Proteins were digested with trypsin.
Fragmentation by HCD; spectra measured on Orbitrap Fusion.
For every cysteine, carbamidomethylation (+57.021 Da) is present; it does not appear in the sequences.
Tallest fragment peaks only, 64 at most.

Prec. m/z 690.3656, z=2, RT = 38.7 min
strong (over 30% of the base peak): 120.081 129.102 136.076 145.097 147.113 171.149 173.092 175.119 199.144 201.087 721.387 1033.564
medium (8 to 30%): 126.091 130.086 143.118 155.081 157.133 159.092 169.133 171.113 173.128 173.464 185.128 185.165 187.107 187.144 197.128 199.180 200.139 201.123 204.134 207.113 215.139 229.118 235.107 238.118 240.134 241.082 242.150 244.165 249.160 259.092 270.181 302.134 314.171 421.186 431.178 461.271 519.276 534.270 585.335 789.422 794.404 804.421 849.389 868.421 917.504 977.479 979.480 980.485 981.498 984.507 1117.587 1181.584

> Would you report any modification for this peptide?
Yes. To be listed: oxidation on M6.

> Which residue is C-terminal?
K, that is, lysine.

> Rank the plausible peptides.
VVAELM[Oxidation]PYSGGLK - 99%

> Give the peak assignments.
y1-H2O at 129.102, y7 at 721.387, imm Y at 136.076, a2 at 171.149, y1 at 147.113, b2 at 199.144, y1-NH3 at 130.086, y11-CH4SO at 1117.587, y8 at 868.421, y11 at 1181.584, y9 at 981.498, b3 at 270.181, AEL internal at 314.171, y9-CH4SO at 917.504, y8-CH4SO at 804.421, y5 at 461.271

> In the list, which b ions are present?
b2 and b3.

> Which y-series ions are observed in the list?
y1, y5, y7, y8, y9 and y11.